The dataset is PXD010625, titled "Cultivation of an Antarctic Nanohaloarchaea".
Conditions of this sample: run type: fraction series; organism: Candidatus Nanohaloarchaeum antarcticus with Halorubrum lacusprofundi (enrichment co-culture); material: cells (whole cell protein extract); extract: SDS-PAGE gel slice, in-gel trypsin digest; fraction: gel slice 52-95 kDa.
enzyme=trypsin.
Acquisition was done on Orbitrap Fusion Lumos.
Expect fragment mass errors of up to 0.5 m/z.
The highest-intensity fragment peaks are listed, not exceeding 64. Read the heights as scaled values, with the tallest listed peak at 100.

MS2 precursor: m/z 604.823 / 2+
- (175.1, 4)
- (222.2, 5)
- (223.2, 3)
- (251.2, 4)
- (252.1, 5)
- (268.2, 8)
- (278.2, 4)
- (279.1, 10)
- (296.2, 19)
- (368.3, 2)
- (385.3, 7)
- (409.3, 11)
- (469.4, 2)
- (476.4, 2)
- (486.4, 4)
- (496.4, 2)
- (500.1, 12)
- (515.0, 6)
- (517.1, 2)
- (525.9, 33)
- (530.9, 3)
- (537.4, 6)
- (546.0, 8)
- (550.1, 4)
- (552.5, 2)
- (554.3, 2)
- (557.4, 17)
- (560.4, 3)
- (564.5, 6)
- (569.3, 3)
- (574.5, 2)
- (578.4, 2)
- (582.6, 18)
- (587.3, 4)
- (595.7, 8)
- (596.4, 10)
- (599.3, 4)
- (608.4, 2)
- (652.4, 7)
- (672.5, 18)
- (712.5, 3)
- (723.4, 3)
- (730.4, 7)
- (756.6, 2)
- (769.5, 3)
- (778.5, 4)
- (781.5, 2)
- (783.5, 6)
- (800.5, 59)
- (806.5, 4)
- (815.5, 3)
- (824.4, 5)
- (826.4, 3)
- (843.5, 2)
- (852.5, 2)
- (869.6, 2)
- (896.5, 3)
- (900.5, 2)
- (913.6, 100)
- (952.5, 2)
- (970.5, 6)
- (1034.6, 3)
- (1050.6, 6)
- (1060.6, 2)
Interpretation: (cam)-THLQDATPIR
Assignment confidence: 45%
Alternatives: TH(cam)LQDATPIR (40%)
The doubt is over which residue is modified.
Marked peaks for the leading candidate: 175.1 y1 | 268.2 a2 | 278.2 b2-18 | 279.1 b2-17 or y5^2+ | 296.2 b2 | 368.3 y3-17 | 385.3 y3 | 409.3 b3 | 469.4 y4-17 | 486.4 y4 | 525.9 y9^2+ | 537.4 b4 | 557.4 y5 | 652.4 b5 | 672.5 y6 | 723.4 b6 | 783.5 y7-17 | 800.5 y7 | 806.5 b7-18 | 824.4 b7 | 896.5 y8-17 | 913.6 y8 | 1034.6 b9 | 1050.6 y9